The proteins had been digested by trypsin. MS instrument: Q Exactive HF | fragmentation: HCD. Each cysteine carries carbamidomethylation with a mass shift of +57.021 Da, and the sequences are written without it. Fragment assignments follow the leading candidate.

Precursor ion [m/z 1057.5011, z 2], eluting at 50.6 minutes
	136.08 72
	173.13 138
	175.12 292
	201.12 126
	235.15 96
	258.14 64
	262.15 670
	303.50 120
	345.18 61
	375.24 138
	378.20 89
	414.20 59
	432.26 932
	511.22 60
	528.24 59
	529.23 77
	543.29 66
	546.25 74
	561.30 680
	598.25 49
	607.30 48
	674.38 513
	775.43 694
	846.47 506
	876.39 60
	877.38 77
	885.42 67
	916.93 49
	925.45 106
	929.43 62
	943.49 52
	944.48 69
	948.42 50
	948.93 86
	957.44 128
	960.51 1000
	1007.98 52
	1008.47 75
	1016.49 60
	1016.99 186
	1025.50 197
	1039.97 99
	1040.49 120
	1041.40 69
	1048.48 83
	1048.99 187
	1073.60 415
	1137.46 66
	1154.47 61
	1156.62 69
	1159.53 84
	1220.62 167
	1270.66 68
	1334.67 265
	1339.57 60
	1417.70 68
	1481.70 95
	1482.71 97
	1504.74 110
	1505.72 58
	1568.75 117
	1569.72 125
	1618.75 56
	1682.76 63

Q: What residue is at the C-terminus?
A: Arginine, i.e. R.

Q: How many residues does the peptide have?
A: 20 residues long.

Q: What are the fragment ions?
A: 175.12 is y1 +R; 262.15 is y2 +S; 375.24 is y3 +L; 432.26 is y4 +G; 561.30 is y5 +E; 674.38 is y6 +L; 775.43 is y7 +T; 846.47 is y8 +A; 960.51 is y9 +N; 1073.60 is y10 +I; 1220.62 is y11 +M(+15.99); 1334.67 is y12 +N; 1481.70 is y13 +M(+15.99); 1568.75 is y14 +S; 885.42 is y16²⁺ +SN; 957.44 is y18²⁺ +GS; 201.12 is b2 +SL; 258.14 is b3 +G; 345.18 is b4 +S; 546.25 is b6 +SN; 1041.40 is b10; 1154.47 is b11 +I; 1339.57 is b13 +NA; 543.29 is y5-H2O; 943.49 is y9-NH3; 1504.74 is y14-CH4SO; 925.45 is y18-CH4SO²⁺; 948.93 is y18-NH3²⁺; 414.20 is b5-H2O; 528.24 is b6-H2O; 529.23 is b6-NH3; 1137.46 is b11-NH3; 1618.75 is b16-CH4SO; 173.13 is a2; 1025.50 is prec-CH4SO²⁺; 1048.99 is prec-NH3²⁺; 1482.71 is y13 iso1

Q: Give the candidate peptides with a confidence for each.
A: SLGSSNSM(+15.99)NM(+15.99)INATLEGLSR
Certainty: 0.99

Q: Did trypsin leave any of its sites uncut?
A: No.

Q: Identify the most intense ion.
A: You are looking at y9 at m/z 960.51, which corresponds to the last 9 residues (NATLEGLSR), charge 1+.